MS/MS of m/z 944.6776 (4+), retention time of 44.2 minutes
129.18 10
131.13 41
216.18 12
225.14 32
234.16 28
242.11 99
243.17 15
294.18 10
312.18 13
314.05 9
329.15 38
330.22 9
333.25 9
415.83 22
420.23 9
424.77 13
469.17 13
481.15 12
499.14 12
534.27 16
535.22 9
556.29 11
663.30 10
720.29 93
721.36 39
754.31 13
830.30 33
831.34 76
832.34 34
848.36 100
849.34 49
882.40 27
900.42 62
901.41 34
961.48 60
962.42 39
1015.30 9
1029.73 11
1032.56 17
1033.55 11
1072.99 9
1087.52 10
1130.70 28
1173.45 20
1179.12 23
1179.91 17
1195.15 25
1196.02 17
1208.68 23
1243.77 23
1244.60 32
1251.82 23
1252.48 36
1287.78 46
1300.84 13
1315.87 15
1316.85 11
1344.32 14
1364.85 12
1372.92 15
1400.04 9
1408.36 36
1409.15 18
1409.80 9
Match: LQSPELEEEYGEKHMNGGVEEDENAIQGENSVSK 90%
Chemical formula: C156H243N43O64S; Calculated mass: 3774.6803 Da; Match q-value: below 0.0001; From protein: Methionine aminopeptidase 2 (METAP2, A0A974DBE3); Protein's organism: Xenopus laevis; Measured neutral mass: 3774.681 Da
Identified fragments: 234.16 [y2], 242.11 [b2], 312.18 [b3-NH3], 329.15 [b3], 333.25 [y3], 420.23 [y4], 424.77 [y8++], 481.15 [y9++], 534.27 [y5], 663.30 [y6], 720.29 [y7], 721.36 [y7 isotope], 831.34 [y8-NH3], 832.34 [y8-NH3 isotope], 848.36 [y8], 849.34 [y8 isotope], 961.48 [y9], 962.42 [y9 isotope], 1032.56 [y10], 1033.55 [y10 isotope], 1179.12 [y32+++], 1315.87 [b23++], 1372.92 [b24++], 1408.36 [b25++]

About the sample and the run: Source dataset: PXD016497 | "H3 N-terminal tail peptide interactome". The sample analysed here came from Xenopus laevis. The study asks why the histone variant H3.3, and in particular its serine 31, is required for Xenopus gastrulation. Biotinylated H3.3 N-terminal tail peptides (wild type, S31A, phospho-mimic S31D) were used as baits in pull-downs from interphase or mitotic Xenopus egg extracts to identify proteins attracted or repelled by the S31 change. Recorded for this sample: material: egg extract; extract: biotinylated H3.3 N-terminal tail peptide pull-down, streptavidin beads. Cleavage enzyme: trypsin. The measurements used Orbitrap Fusion as the mass spectrometer and HCD for fragmentation. Expect fragment mass errors of up to 0.5 m/z.